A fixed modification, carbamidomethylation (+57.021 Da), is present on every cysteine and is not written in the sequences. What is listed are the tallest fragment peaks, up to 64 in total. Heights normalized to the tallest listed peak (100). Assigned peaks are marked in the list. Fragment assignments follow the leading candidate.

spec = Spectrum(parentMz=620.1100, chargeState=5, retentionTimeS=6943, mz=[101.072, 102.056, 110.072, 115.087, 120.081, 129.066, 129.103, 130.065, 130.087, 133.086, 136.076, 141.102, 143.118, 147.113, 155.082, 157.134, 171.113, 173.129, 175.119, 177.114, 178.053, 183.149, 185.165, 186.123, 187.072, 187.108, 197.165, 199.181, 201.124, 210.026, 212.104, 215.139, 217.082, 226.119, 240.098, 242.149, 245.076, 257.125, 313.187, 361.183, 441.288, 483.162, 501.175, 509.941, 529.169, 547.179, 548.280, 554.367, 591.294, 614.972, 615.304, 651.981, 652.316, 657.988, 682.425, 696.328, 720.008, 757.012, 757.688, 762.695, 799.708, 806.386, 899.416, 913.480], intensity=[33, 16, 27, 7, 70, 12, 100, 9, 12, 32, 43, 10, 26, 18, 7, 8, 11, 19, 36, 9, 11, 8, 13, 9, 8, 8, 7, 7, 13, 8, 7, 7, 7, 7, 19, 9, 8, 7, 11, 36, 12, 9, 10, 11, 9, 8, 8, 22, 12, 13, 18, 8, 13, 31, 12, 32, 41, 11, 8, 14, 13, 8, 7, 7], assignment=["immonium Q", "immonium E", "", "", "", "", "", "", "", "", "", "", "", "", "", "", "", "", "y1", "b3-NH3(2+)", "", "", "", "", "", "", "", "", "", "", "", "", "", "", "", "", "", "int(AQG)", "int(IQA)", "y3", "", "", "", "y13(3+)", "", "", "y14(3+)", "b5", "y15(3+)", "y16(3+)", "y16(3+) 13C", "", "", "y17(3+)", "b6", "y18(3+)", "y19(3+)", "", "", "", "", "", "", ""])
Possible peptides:
#1 KIQALQQQ[Deamidated]ADEAEDRAQGLQRELDGER, probability 25%
#2 KIQALQQQADEAEDRAQGLQ[Deamidated]RELDGER, probability 20%
#3 KIQALQQ[Deamidated]QADEAEDRAQGLQRELDGER, probability 20%
#4 KIQALQQQADEAEDRAQ[Deamidated]GLQRELDGER, probability 15%
Measured neutral mass: 3095.514 Da

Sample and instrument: Derived from Homo sapiens. Experimental condition: material: peripheral blood mononuclear cells; treatment: untreated control; extract: cytoplasmic proteins; method: LC-MS/MS, Q Exactive. Protein cleavage by trypsin. The peptide ions were fragmented by HCD.